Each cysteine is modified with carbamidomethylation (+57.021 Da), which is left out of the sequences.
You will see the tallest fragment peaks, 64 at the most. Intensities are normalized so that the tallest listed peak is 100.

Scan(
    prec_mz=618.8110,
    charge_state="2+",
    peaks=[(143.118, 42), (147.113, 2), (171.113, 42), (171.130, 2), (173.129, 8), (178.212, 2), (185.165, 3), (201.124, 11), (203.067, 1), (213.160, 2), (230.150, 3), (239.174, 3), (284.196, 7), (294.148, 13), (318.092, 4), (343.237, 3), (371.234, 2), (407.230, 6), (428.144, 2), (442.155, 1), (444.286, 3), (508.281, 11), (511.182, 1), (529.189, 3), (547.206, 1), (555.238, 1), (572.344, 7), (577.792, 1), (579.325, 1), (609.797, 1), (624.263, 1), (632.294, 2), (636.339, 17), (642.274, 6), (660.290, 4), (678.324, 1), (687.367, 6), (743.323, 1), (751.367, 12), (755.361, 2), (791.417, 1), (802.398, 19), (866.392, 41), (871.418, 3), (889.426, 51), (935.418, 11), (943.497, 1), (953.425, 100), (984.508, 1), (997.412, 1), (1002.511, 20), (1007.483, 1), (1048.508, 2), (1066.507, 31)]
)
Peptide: AVISN[Deamidated]DGATIM[Oxidation]K
Reliability: 99%
Chemical formula: C51H89N13O20S; Backbone bonds with an ion: 9 of 11; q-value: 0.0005; Observed mass: 1235.607 Da
Marked peaks: 147.113 = y1 | 294.148 = y2 | 407.230 = y3 | 508.281 = y4 | 636.339 = y6 | 751.367 = y7 | 866.392 = y8 | 953.425 = y9 | 1066.507 = y10 | 171.113 = b2 | 284.196 = b3 | 371.234 = b4 | 230.150 = y2-CH4SO | 572.344 = y6-CH4SO | 687.367 = y7-CH4SO | 802.398 = y8-CH4SO | 889.426 = y9-CH4SO | 935.418 = y9-H2O | 1002.511 = y10-CH4SO | 1048.508 = y10-H2O | 143.118 = a2 | 343.237 = a4 | 173.129 = internal IS-CO | 185.165 = internal VI-CO | 201.124 = internal IS | 203.067 = internal SN[Deamidated] | 213.160 = internal VI | 318.092 = internal SN[Deamidated]D

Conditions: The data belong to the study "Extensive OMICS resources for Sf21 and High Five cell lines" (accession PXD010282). The study's record names Spodoptera frugiperda and Trichoplusia ni. Experimental condition: strain: High Five; material: cells; extract: tryptic peptides, high pH reversed-phase prefractionated; method: MaxQuant Andromeda peak list, HCD FTMS. Peptides were produced with trypsin as the protease. Multiply charged fragments may be listed at their singly charged m/z, since the data were charge-deconvoluted.